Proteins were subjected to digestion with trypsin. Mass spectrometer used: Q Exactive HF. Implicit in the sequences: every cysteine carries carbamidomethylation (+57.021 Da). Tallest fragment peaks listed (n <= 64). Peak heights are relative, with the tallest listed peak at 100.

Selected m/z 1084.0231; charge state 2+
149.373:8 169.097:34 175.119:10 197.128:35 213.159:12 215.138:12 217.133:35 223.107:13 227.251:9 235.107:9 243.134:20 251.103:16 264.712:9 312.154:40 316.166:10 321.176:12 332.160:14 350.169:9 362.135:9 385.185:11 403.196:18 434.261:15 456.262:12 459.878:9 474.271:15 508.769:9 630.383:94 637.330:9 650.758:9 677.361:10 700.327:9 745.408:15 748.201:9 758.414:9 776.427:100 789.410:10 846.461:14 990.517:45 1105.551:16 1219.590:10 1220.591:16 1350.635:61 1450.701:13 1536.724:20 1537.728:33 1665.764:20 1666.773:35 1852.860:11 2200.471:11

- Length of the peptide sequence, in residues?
  20 residues.

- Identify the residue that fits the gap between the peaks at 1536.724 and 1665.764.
  They sit 129.040 apart, and that matches glutamate (E) (residue mass 129.043).

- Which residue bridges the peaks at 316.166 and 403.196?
  Here the gap is 87.030, a match for serine (S) with its residue mass of 87.032.

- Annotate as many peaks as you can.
  y1 +R 175.119; y6 677.361; y7 +V 776.427; y9 +VD 990.517; y10 +D 1105.551; y11 +N 1219.590; y12 +M 1350.635; y14 +SV 1536.724; y15 +E 1665.764; b2 +AP 169.097; b3 +F 316.166; b4 +S 403.196; y7-H2O 758.414; b4-H2O 385.185; b7-H2O 700.327; int. PFS 332.160; y14 13C 1537.728; y15 13C 1666.773

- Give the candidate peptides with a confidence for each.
  APFSVESVMNDVDVSSQLSR (prob. 0.99)

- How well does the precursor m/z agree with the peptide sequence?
  m/z calculated: 1084.0204. Resulting error: +2.5 ppm.

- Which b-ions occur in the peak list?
  b2, b3 and b4.